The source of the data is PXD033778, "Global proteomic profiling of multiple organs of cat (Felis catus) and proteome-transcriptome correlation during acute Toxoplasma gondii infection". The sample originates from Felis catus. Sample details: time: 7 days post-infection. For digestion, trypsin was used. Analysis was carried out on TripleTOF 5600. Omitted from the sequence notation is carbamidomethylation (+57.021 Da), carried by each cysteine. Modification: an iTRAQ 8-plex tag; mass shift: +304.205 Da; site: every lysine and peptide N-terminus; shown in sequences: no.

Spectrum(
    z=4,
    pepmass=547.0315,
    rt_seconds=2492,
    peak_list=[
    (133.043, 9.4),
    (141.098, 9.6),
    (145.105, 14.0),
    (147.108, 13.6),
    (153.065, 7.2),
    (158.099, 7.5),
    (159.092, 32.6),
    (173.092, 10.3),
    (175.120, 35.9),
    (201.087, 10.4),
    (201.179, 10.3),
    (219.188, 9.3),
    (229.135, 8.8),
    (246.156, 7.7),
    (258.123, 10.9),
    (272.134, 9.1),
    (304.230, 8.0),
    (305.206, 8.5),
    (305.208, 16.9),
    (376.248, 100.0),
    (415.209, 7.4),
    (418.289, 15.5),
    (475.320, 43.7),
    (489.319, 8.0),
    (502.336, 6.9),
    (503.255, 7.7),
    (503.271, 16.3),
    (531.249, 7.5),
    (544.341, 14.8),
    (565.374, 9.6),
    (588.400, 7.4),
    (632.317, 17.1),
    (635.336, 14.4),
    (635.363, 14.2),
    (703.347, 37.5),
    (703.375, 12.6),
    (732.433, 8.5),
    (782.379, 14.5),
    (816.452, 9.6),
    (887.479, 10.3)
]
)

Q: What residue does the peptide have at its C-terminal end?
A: Arginine, written R.

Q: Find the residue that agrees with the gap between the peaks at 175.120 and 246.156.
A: Gap 71.036: alanine (A), residue mass 71.037.

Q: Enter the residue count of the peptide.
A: 17 amino acid residues.

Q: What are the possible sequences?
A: AVCM[Oxidation]LSNTTAIAEAWAR
Conf.: high, 99%

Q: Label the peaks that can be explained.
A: 133.043 immonium C(cam), 159.092 immonium W, 173.092 TA internal, 175.120 y1, 201.087 AE internal, 246.156 y2, 258.123 AW internal, 376.248 b1, 415.209 y3-NH3, 475.320 b2, 503.271 y4, 632.317 y5, 635.336 b3, 703.347 y6, 782.379 b4, 816.452 y7, 887.479 y8